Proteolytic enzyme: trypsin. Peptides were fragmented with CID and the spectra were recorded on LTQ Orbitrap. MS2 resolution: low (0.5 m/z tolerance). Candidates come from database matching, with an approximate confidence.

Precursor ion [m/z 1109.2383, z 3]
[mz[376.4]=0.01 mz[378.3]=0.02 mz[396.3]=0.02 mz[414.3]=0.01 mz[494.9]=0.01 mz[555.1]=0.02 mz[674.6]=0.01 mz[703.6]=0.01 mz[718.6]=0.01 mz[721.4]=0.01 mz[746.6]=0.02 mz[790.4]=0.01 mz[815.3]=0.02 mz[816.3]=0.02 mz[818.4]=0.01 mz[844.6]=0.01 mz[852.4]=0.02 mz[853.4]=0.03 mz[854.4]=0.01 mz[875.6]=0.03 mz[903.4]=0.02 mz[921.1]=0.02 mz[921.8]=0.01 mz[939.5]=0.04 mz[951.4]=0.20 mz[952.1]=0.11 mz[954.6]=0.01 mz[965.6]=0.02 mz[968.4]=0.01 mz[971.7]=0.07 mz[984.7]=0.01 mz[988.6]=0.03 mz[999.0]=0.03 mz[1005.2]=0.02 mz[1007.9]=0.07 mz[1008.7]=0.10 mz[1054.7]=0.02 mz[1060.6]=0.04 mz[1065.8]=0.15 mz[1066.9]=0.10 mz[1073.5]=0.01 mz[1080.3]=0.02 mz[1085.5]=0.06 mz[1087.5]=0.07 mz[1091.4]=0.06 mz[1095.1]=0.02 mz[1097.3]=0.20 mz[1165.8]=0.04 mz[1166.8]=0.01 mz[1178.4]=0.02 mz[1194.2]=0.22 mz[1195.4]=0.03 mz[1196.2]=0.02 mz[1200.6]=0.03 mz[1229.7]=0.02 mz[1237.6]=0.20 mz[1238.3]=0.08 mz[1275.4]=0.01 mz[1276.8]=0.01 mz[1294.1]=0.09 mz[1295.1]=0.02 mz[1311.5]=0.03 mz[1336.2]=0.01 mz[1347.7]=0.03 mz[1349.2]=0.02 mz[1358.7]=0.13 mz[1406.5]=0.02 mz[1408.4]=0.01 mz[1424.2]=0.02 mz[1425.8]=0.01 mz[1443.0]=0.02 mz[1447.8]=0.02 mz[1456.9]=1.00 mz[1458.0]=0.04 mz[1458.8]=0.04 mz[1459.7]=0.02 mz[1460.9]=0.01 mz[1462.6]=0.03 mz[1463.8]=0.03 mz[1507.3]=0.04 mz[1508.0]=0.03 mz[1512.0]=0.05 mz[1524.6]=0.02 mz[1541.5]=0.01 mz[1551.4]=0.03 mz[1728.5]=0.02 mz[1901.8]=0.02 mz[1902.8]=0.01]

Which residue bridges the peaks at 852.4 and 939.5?
Measured gap 87.1 versus residue mass 87.0: a match to serine (S).

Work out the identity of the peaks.
y8 at 988.6, y9 +V at 1087.5, y10 +I at 1200.6, y12 +DF at 1462.6, y15(2+) +AGD at 853.4, y17 +PV at 1901.8, y17(2+) at 951.4, y18(2+) +I at 1007.9, y19(2+) +D at 1065.8, y21(2+) +LS at 1165.8, y22(2+) +G at 1194.2, y23(2+) +S at 1237.6, y24(2+) +I at 1294.1, y25(2+) +E at 1358.7, y27(2+) +PV at 1456.9, y28(2+) +T at 1507.3, b9 at 852.4, b10 +S at 939.5, b14 at 1311.5, y18-18(2+) at 999.0, y27-18(2+) at 1447.8, y17+i at 1902.8

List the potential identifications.
AGPSTPVEISGLSDIPVAGDDFIVLENEKEAR
Reliability: 99%
Not ruled out: none close